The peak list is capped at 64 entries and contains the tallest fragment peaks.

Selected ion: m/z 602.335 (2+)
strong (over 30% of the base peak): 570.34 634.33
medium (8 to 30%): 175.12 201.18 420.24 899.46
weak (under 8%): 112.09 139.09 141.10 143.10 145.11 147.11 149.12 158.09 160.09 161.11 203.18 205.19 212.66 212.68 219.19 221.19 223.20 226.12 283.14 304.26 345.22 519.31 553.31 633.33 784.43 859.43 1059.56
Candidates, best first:
#1 (itraq8)-DVDPQGLR | 98%
Elemental formula: C44[13C]7H86N15[15N]O17; Bond coverage: 5 of 7; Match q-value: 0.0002; Neutral mass: 1202.655 Da
Matched peaks: 570.34 y(5) | 634.33 b(3) | 420.24 b(1) | 175.12 y(1) | 553.31 y(5)-NH3 | 784.43 y(7) | 226.12 internal PQ | 158.09 y(1)-NH3 | 519.31 b(2) | 283.14 internal PQG | 112.09 immonium R-NH3 | 345.22 y(3)

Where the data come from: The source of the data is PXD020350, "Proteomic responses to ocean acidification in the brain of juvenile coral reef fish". This one is from Acanthochromis polyacanthus. The sample: material: whole brain; time: juvenile, 5 weeks old; extract: protein, tryptic peptides, SCX fractionated; mixed channels: control and elevated CO2 (short-term, long-term, inter-generational) for sensitive and tolerant parental phenotypes. Protein cleavage by trypsin. For these measurements the instrument was Q Exactive HF.